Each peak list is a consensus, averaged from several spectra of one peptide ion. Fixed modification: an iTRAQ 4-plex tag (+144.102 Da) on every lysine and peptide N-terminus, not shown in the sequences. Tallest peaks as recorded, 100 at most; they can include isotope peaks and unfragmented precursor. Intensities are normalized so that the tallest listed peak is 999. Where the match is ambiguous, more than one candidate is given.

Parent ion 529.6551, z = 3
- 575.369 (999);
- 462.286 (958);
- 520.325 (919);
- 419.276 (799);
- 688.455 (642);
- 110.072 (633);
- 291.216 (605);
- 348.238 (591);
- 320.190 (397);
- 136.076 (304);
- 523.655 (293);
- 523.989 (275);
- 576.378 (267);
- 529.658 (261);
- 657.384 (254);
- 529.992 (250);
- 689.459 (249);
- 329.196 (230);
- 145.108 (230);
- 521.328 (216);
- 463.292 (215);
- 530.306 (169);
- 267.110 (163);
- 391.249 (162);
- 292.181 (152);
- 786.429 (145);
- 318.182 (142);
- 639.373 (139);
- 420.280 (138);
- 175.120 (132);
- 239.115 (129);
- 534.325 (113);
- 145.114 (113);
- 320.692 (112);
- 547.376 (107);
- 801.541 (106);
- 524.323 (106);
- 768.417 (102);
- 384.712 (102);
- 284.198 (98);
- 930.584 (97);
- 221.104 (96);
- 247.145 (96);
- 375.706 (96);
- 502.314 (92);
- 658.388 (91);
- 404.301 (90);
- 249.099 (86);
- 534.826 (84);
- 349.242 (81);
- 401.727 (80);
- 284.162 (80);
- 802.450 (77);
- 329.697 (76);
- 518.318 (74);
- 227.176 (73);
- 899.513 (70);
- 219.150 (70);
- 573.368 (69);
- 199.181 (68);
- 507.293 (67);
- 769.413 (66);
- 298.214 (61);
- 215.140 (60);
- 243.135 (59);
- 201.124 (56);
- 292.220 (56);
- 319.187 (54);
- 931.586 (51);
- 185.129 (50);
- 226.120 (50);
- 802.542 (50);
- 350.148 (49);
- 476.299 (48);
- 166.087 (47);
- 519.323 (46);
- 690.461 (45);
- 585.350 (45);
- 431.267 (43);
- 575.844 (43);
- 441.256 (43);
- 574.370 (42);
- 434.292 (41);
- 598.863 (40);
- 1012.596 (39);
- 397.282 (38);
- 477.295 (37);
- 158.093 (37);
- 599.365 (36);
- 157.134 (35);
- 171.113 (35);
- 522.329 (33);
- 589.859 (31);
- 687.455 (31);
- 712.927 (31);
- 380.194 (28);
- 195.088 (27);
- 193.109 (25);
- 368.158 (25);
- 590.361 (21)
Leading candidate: FVAILIEHTAGK
Probability: 0.99
Other candidates: none in contention
Modified residues: only the fixed ones
Monoisotopic mass: 1585.9435 Da
Share of listed intensity explained: 85%
Backbone bonds with an ion: 11 of 11
Fragment ions:
* 110.072 = H immonium
* 145.108 = tag ion
* 157.134 = internal-AI-CO
* 171.113 = internal-VA
* 185.129 = internal-AI
* 199.181 = internal-IL-CO
* 215.140 = internal-IE-CO
* 221.104 = internal-HT-H2O
* 227.176 = internal-IL
* 239.115 = internal-HT
* 243.135 = internal-IE
* 249.099 = internal-EH-H2O
* 267.110 = internal-EH
* 284.198 = internal-VAI
* 291.216 = y1
* 292.181 = b1
* 292.220 = y1 isotope
* 298.214 = internal-AIL
* 320.190 = y5-H2O++
* 320.692 = y5-H2O++ isotope
* 329.196 = y5++
* 329.697 = y5++ isotope
* 348.238 = y2
* 349.242 = y2 isotope
* 350.148 = internal-EHT-H2O
* 368.158 = internal-EHT
* 380.194 = internal-IEH
* 384.712 = y6-H2O++
* 391.249 = b2
* 397.282 = internal-VAIL
* 419.276 = y3
* 420.280 = y3 isotope
* 434.292 = a3
* 441.256 = y7-H2O++
* 462.286 = b3
* 463.292 = b3 isotope
* 502.314 = y4-H2O
* 520.325 = y4
* 521.328 = y4 isotope
* 522.329 = y4 2nd isotope
* 523.655 = precursor-H2O+++
* 523.989 = precursor-H2O+++ isotope
* 524.323 = precursor-H2O+++ 2nd isotope
* 529.658 = precursor+++
* 529.992 = precursor+++ isotope
* 534.325 = b8++
* 534.826 = b8++ isotope
* 547.376 = a4
* 575.369 = b4
* 575.844 = b9-H2O++
* 576.378 = b4 isotope
* 589.859 = y10-H2O++
* 590.361 = y10-H2O++ isotope
* 598.863 = y10++
* 599.365 = y10++ isotope
* 639.373 = y5-H2O
* 657.384 = y5
* 658.388 = y5 isotope
* 688.455 = b5
* 689.459 = b5 isotope
* 690.461 = b5 2nd isotope
* 768.417 = y6-H2O
* 769.413 = y6-H2O isotope
* 786.429 = y6
* 801.541 = b6
* 802.542 = b6 isotope
* 899.513 = y7
* 930.584 = b7
* 931.586 = b7 isotope
* 1012.596 = y8

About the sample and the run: Organism of origin: Plasmodium falciparum. Dissociation method: HCD.